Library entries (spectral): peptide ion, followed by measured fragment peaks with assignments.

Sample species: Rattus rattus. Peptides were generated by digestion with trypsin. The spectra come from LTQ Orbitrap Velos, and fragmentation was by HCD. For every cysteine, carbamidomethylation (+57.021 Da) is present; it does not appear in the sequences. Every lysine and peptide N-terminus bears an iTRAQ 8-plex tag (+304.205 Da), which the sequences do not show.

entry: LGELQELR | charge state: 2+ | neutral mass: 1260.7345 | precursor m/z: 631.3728
| Product m/z | Intensity | label |
| ---: | ---: | ---: |
| 101.071 | 188 | Q immonium |
| 102.055 | 241 | E immonium |
| 110.071 | 132 |  |
| 112.087 | 136 | R-NH3 immonium |
| 131.118 | 107 |  |
| 141.094 | 161 |  |
| 143.101 | 158 |  |
| 145.101 | 129 |  |
| 147.108 | 102 |  |
| 156.113 | 188 |  |
| 158.093 | 461 | y1-NH3 |
| 159.104 | 161 |  |
| 161.111 | 166 |  |
| 163.111 | 169 |  |
| 171.113 | 200 |  |
| 175.119 | 1000 | y1 |
| 187.071 | 278 |  |
| 197.129 | 209 |  |
| 201.184 | 313 |  |
| 203.184 | 207 |  |
| 205.190 | 101 |  |
| 215.139 | 156 |  |
| 225.124 | 184 |  |
| 240.098 | 114 |  |
| 241.082 | 126 |  |
| 242.150 | 289 |  |
| 257.132 | 148 |  |
| 258.109 | 179 |  |
| 271.177 | 217 | y2-NH3 |
| 288.203 | 498 | y2 |
| 300.156 | 391 | internal GEL |
| 304.227 | 117 |  |
| 354.164 | 99 |  |
| 358.180 | 125 |  |
| 371.193 | 138 | internal ELQ |
| 386.174 | 110 |  |
| 418.293 | 185 | b1 |
| 445.120 | 185 |  |
| 475.316 | 136 | b2 |
| 604.358 | 218 | b3 |
$$$$
Estimated confidence: confident

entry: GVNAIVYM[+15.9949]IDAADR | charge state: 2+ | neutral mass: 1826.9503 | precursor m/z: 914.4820
| Product m/z | Intensity | label |
| ---: | ---: | ---: |
| 112.087 | 118 | R-NH3 immonium |
| 136.076 | 283 | Y immonium |
| 141.094 | 79 |  |
| 145.102 | 87 |  |
| 157.097 | 88 |  |
| 158.056 | 115 |  |
| 158.092 | 352 | y1-NH3 |
| 175.119 | 1000 | y1 |
| 186.087 | 141 | internal NA |
| 187.071 | 121 | internal DA |
| 201.184 | 286 |  |
| 203.184 | 174 |  |
| 205.190 | 104 |  |
| 214.119 | 96 | internal VN |
| 215.121 | 99 |  |
| 230.081 | 101 |  |
| 235.144 | 108 |  |
| 247.108 | 103 |  |
| 258.109 | 91 | internal DAA |
| 271.140 | 186 |  |
| 273.119 | 245 | y2-NH3 |
| 299.171 | 130 | internal NAI |
| 312.156 | 116 |  |
| 342.177 | 163 |  |
| 344.156 | 95 | y3-NH3 |
| 357.159 | 136 |  |
| 359.167 | 151 |  |
| 362.231 | 739 | b1 |
| 415.193 | 81 | y4-NH3 |
| 428.197 | 98 |  |
| 430.204 | 92 |  |
| 432.220 | 615 | y4 |
| 433.305 | 197 | a2 |
| 445.120 | 217 |  |
| 461.300 | 182 | b2 |
| 575.342 | 501 | b3 |
| 615.275 | 124 |  |
| 618.384 | 111 | a4 |
| 646.379 | 353 | b4 |
| 759.463 | 108 | b5 |
$$$$
Estimated confidence: confident

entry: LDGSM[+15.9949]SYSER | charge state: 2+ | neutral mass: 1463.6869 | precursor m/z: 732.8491
| Product m/z | Intensity | label |
| ---: | ---: | ---: |
| 112.087 | 47 | R-NH3 immonium |
| 136.076 | 186 | Y immonium |
| 141.094 | 58 |  |
| 143.101 | 53 |  |
| 145.101 | 53 |  |
| 147.108 | 38 |  |
| 157.097 | 32 |  |
| 158.092 | 113 | y1-NH3 |
| 158.118 | 39 |  |
| 159.104 | 41 |  |
| 161.111 | 52 |  |
| 163.111 | 65 |  |
| 171.077 | 61 |  |
| 175.119 | 303 | y1 |
| 186.076 | 44 |  |
| 189.087 | 56 |  |
| 201.184 | 183 |  |
| 203.184 | 83 |  |
| 205.190 | 32 |  |
| 210.088 | 35 |  |
| 217.082 | 55 |  |
| 219.194 | 29 |  |
| 223.108 | 66 |  |
| 251.102 | 36 |  |
| 269.124 | 52 |  |
| 274.165 | 148 |  |
| 287.134 | 34 | y2-NH3 |
| 304.161 | 48 | y2 |
| 304.225 | 38 |  |
| 358.172 | 38 |  |
| 374.168 | 44 | y3-NH3 |
| 418.294 | 50 | b1 |
| 429.089 | 147 |  |
| 445.120 | 1000 |  |
| 445.200 | 110 |  |
| 533.321 | 42 | b2 |
| 554.256 | 73 | y4 |
| 641.286 | 43 | y5 |
| 698.311 | 69 |  |
| 868.376 | 39 | y8-CH4SO |
$$$$
Estimated confidence: confident

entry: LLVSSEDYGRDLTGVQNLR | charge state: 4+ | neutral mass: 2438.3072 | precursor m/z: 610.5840
| Product m/z | Intensity | label |
| ---: | ---: | ---: |
| 102.055 | 59 | E immonium |
| 136.076 | 161 | Y immonium |
| 143.100 | 56 |  |
| 175.119 | 168 | y1 |
| 201.184 | 65 |  |
| 219.195 | 61 |  |
| 279.098 | 92 | internal DY |
| 305.210 | 108 | whole tag |
| 390.300 | 86 | a1 |
| 402.246 | 63 | y3 |
| 418.294 | 1000 | b1 |
| 451.315 | 196 |  |
| 503.385 | 108 | a2 |
| 530.306 | 173 | y4 |
| 531.378 | 803 | b2 |
| 562.348 | 137 |  |
| 564.398 | 126 |  |
| 614.843 | 61 | y11 2+ |
| 630.445 | 153 | b3 |
| 661.416 | 177 |  |
| 686.396 | 201 | y6 |
| 687.870 | 57 |  |
| 693.443 | 92 |  |
| 696.374 | 396 | y12 2+ |
| 696.875 | 478 | y12 2+ 13C |
| 753.888 | 154 | y13 2+ |
| 754.389 | 228 | y13 2+ 13C |
| 787.443 | 114 | y7 |
| 792.505 | 59 |  |
| 818.412 | 79 | y14 2+ |
| 818.910 | 91 | y14 2+ 13C |
| 861.923 | 104 | y15 2+ |
| 862.427 | 177 | y15 2+ 13C |
| 896.936 | 70 | y16-NH3 2+ |
| 900.525 | 86 | y8 |
| 905.441 | 189 | y16 2+ |
| 905.942 | 339 | y16 2+ 13C |
| 939.506 | 315 |  |
| 1015.551 | 58 | y9 |
| 1038.575 | 97 |  |
$$$$
Estimated confidence: confident

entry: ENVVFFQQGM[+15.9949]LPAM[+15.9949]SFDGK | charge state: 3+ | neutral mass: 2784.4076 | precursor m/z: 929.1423
| Product m/z | Intensity | label |
| ---: | ---: | ---: |
| 101.071 | 106 | Q immonium |
| 124.039 | 78 |  |
| 141.101 | 192 | internal PA-CO |
| 143.101 | 113 |  |
| 145.104 | 88 |  |
| 169.097 | 230 | internal PA |
| 186.088 | 96 | internal QG |
| 201.184 | 339 |  |
| 203.184 | 222 |  |
| 205.064 | 93 | internal GM[+15.9949] |
| 205.191 | 103 |  |
| 219.195 | 174 |  |
| 221.194 | 110 |  |
| 240.099 | 110 |  |
| 267.149 | 116 | internal FF-CO |
| 276.134 | 168 | internal FQ |
| 295.145 | 81 | internal FF |
| 297.120 | 136 |  |
| 305.210 | 80 | whole tag |
| 316.096 | 141 |  |
| 316.133 | 128 | internal PAM[+15.9949] |
| 324.185 | 78 |  |
| 333.125 | 85 | internal QGM[+15.9949] |
| 373.722 | 99 |  |
| 434.252 | 349 | b1 |
| 445.120 | 197 |  |
| 451.317 | 118 | y1 |
| 508.337 | 509 | y2 |
| 548.295 | 713 | b2 |
| 619.369 | 352 | a3 |
| 623.363 | 167 | y3 |
| 647.363 | 1000 | b3 |
| 718.441 | 79 | a4 |
| 746.432 | 959 | b4 |
| 770.431 | 84 | y4 |
| 857.466 | 133 | y5 |
| 865.504 | 88 | a5 |
| 893.501 | 616 | b5 |
| 1040.576 | 135 | b6 |
| 1108.594 | 98 | y8-CH4SO |
$$$$
Estimated confidence: confident